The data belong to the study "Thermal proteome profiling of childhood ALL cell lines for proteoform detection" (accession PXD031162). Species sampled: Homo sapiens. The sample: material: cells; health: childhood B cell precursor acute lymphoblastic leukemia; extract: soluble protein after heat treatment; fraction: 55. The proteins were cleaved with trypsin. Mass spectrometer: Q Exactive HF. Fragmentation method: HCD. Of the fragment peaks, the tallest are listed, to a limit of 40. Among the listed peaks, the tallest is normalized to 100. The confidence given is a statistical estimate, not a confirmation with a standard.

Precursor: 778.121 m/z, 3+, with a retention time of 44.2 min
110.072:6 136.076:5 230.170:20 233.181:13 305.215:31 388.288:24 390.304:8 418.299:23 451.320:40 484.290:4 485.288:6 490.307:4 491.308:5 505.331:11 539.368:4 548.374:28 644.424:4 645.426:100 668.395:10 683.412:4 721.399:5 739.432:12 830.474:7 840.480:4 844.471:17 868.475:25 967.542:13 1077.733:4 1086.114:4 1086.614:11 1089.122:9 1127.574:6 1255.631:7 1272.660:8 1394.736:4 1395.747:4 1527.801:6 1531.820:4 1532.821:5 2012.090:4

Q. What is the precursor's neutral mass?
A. 2331.341 Da. Working: subtract the proton mass 1.00728 from the m/z, then multiply by 3.

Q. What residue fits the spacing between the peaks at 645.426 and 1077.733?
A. The gap is 432.307, which matches lysine (K) with a TMTpro tag, residue mass 432.302.

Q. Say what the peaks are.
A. immonium Y (136.076); tag ion (305.215); a1 (390.304); b1 (418.299); y1 (451.320); b2 (505.331); y4++ (539.368); y2 (548.374); y3 (645.426); b3 (668.395); y6++ (683.412); internal C[Carbamidomethyl]QK[TMTpro] (721.399); b4 (739.432); a5 (840.480); b9++ (844.471); b5 (868.475); b6 (967.542); y4 (1077.733); b7 (1127.574); b8 (1255.631)

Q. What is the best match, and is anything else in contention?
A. [TMTpro]-LSYAEVC[Carbamidomethyl]QK[TMTpro]PPK[TMTpro], near certain